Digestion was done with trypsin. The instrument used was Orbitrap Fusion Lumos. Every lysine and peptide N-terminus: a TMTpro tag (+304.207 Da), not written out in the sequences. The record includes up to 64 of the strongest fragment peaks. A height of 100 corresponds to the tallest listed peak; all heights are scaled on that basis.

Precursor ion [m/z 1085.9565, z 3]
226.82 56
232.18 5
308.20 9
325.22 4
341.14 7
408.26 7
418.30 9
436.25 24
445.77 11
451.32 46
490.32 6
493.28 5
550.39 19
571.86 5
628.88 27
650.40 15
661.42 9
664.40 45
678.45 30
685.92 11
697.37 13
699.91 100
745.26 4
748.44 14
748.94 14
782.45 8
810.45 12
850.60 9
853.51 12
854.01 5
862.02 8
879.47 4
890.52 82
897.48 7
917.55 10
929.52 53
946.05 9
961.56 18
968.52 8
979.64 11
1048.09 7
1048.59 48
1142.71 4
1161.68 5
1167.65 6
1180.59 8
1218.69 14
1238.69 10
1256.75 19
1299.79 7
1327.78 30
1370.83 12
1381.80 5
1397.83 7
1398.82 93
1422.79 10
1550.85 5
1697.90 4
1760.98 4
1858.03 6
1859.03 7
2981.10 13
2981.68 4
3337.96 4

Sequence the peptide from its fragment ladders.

Precursor: m/z 1085.9565; charge: 3+; neutral mass: 3254.848 Da.

y fragments, read from the C-terminus, starting with one water and one proton (19.018):
y1 451.32: +432.30 = K(+304.21)
y2 550.39: +99.07 = V
y3 678.45: +128.06 = Q
y5 890.52: +212.07 = maybe D + P; order not shown
y6 961.56: +71.04 = A
y7 1048.59: +87.03 = S
y8 1161.68: +113.09 = L/I
y9 1218.69: +57.01 = G
y11 1422.79: +204.10 = maybe F + G; order not shown
y12 1550.85: +128.06 = Q
y14 1760.98: +210.13 = maybe L/I + P; order not shown
y15 1858.03: +97.05 = P
Gap between the last y ion and the whole peptide (MH+): 1397.82 = a stretch of undetermined residues

Here is the b series, read from the N-terminus and starting from a proton (1.007):
b1 418.30: +417.29 = L/I with the terminal +304.21
b2 850.60: +432.30 = K(+304.21)
b3 979.64: +129.04 = E
b4 1142.71: +163.07 = Y
b5 1256.75: +114.04 = N
b6 1327.78: +71.03 = A
b7 1398.82: +71.04 = A

Sequence with mass gaps: LKEYNAAP[210.13 Da]Q[204.10 Da]GLSA[212.07 Da]QVK. Any L could be I.

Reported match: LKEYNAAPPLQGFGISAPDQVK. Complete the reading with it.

PL weighs 210.137, for the gap of 210.13.
GF weighs 204.090, for the gap of 204.10.
PD weighs 212.080, for the gap of 212.07.
The peptide's calculated mass is 3254.848 Da.

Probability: 99%
Explained peaks:
- internal PPL, 308.20
- internal PDQ, 341.14
- b1, 418.30
- internal PPLQ, 436.25
- y5^2, 445.77
- y1, 451.32
- b3^2, 490.32
- internal PPLQG, 493.28
- y2, 550.39
- b4^2, 571.86
- b5^2, 628.88
- y3-NH3, 661.42
- b6^2, 664.40
- y3, 678.45
- b7^2, 699.91
- b8^2, 748.44
- b8^2 13C, 748.94
- b2, 850.60
- b10^2, 853.51
- y5, 890.52
- b11^2, 917.55
- y15^2, 929.52
- b12^2, 946.05
- y6, 961.56
- b3, 979.64
- b14^2, 1048.09
- y7, 1048.59
- b4, 1142.71
- y8, 1161.68
- y9, 1218.69
- b5, 1256.75
- a6, 1299.79
- b6, 1327.78
- a7, 1370.83
- b7-NH3, 1381.80
- b7, 1398.82
- y11, 1422.79
- y12, 1550.85
- y14, 1760.98
- y15, 1858.03
- y15 13C, 1859.03